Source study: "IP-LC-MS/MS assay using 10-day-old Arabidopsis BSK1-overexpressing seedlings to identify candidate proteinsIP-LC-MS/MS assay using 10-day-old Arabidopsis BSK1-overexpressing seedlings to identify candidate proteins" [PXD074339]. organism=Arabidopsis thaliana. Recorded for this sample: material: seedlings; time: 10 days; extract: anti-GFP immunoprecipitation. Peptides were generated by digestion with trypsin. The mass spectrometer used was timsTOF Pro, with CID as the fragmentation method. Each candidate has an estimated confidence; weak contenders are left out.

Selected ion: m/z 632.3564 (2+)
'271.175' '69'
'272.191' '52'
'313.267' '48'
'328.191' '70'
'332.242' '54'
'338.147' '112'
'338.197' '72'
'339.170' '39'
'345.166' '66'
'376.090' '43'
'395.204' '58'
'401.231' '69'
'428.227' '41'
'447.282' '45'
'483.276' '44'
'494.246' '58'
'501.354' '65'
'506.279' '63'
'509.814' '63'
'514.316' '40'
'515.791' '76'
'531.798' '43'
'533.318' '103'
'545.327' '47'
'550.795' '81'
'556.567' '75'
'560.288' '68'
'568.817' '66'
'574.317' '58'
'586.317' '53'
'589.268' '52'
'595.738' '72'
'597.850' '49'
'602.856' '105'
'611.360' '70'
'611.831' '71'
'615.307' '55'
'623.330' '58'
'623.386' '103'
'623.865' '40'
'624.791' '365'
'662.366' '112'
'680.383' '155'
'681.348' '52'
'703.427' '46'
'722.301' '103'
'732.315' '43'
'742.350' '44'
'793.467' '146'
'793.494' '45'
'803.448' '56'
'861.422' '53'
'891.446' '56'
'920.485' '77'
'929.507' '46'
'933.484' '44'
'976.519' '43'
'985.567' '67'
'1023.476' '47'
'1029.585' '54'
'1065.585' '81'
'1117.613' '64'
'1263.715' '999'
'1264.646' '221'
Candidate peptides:
1) AKAAEIFSNK[Carbamidomethyl]K: 35%
Neutral mass: 1262.698 Da
Interpreted peaks:
271.175  b3
550.795  b10-NH3(2+)
662.366  y5-H2O
680.383  y5
793.467  y6
976.519  y8-NH3
1117.613  b10